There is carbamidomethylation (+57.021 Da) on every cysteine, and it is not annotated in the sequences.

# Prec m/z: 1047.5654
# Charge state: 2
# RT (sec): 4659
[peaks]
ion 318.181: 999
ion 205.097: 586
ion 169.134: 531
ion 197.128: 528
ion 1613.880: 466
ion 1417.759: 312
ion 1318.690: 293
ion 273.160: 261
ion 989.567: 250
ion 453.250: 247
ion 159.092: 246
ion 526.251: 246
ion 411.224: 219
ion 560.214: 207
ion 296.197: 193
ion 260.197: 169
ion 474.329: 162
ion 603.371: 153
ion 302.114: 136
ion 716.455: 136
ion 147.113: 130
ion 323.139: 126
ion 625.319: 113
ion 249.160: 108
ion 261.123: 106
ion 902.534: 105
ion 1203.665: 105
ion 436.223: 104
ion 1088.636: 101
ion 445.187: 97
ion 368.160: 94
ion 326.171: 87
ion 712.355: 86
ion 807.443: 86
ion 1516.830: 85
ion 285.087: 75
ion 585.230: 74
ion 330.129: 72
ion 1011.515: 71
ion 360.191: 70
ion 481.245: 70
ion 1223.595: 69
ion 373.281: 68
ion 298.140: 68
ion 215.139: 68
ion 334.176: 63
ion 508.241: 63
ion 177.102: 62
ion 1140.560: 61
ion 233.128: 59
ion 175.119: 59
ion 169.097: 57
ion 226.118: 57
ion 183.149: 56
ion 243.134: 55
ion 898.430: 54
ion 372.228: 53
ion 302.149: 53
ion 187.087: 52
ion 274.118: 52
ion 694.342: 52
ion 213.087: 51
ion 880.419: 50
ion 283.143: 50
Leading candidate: FGLYPVVDDVSWIETLLK (secure)
Mods: none | Elemental formula: C101H152N20O28 | Calculated mass: 2093.1085 Da | Explained intensity: 75% | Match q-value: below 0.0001 | Protein match: Thiamine-phosphate synthase (thiE, B6EGV2) | Protein's organism: Aliivibrio salmonicida | Order taken from the database: F1-G2
Fragment annotation:
b3 318.181
b2 205.097
int. PV-28 169.134
int. PV 197.128
y14 1613.880
y12 1417.759
y11 1318.690
y8 989.567
a4 453.250
W immonium 159.092
int. PVVDD 526.251
int. PVVD 411.224
int. PVV 296.197
y2 260.197
y4 474.329
y5 603.371
y6 716.455
y1 147.113
int. PVVDDV 625.319
int. YP 261.123
y7 902.534
y10 1203.665
y9 1088.636
y14(2+) 807.443
y13 1516.830
int. VDD 330.129
int. YPV 360.191
b4 481.245
y3 373.281
int. TL 215.139
int. GLY 334.176
a2 177.102
int. YP-28 233.128
int. IE 243.134
b2-18 187.087
int. SW 274.118

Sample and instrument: Sample: Aliivibrio salmonicida LFI1238. Sample details: strain: LFI1238; medium: minimal medium with 1% beta-chitin as sole carbon source; time: mid-exponential phase. The peptides result from digestion with trypsin. Data were collected with HCD fragmentation on Q Exactive.